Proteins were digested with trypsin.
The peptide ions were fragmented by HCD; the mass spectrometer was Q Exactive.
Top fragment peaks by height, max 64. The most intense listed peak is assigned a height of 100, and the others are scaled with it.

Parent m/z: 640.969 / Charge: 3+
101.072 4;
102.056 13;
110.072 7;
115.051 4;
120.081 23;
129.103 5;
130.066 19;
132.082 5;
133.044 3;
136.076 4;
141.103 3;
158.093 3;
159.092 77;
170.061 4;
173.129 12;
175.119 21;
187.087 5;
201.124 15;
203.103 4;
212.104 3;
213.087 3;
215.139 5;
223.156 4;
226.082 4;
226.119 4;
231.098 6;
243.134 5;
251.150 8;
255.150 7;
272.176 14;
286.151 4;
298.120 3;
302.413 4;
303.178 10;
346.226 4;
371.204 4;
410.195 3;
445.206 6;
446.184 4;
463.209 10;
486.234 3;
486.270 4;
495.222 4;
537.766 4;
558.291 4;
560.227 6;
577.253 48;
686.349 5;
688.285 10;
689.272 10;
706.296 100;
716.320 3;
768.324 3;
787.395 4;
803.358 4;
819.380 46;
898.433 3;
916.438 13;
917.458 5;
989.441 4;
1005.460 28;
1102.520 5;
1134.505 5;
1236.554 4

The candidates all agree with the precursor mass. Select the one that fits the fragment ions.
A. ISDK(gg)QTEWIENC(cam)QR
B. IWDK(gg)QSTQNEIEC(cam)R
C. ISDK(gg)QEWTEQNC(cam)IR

Select A (ISDK(gg)QTEWIENC(cam)QR).

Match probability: 99%
Peaks accounted for:
- y5, 706.296
- immonium W, 159.092
- y4, 577.253
- y6, 819.380
- y7, 1005.460
- y1, 175.119
- b2, 201.124
- immonium E, 102.056
- b7, 916.438
- a2, 173.129
- y5-H2O, 688.285
- y3, 463.209
- y2, 303.178
- y5-NH3, 689.272
- internal TE, 231.098
- y4-NH3, 560.227
- internal SDK(gg), 445.206
- y8, 1134.505
- internal IE-CO, 215.139
- b5, 686.349
- b8, 1102.520
- internal IE, 243.134
- y2-NH3, 286.151
- b4, 558.291
- y3-NH3, 446.184
- immonium Q, 101.072
- internal K(gg)Q, 371.204
- internal TE-CO, 203.103
- b6, 787.395
- y6²⁺, 410.195
- y1-NH3, 158.093
- internal DK(gg)Q, 486.234
- immonium C(cam), 133.044
- internal TE-H2O, 213.087
- b7-H2O, 898.433